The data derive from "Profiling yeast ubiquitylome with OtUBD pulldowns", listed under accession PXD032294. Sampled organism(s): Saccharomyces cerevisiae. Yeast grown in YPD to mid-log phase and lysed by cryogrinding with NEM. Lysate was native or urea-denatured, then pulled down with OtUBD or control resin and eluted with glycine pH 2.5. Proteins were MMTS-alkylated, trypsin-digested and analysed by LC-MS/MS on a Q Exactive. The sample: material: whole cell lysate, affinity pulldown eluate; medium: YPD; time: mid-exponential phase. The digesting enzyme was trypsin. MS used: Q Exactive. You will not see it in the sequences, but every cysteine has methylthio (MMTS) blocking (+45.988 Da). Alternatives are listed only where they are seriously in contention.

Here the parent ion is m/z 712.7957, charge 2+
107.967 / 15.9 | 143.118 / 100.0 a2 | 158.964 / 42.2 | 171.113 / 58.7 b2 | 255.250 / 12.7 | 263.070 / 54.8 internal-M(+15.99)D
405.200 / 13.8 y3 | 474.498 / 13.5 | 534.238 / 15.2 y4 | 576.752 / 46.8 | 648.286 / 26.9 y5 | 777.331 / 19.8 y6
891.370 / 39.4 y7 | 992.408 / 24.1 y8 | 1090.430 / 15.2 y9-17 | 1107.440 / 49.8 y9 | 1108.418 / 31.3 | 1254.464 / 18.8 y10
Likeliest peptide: AVM(+15.99)DTNENEEEK
Confidence: 99%
Other contenders: none
Modified residues: oxidation on M3
Formula: C55H89N15O27S
Theoretical neutral mass: 1423.5773 Da
Mass error: -0.3 ppm
Intensity explained: 73%
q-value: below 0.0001
Taxon: Saccharomyces cerevisiae
Order not shown by the fragments: A1-V2, E10-K12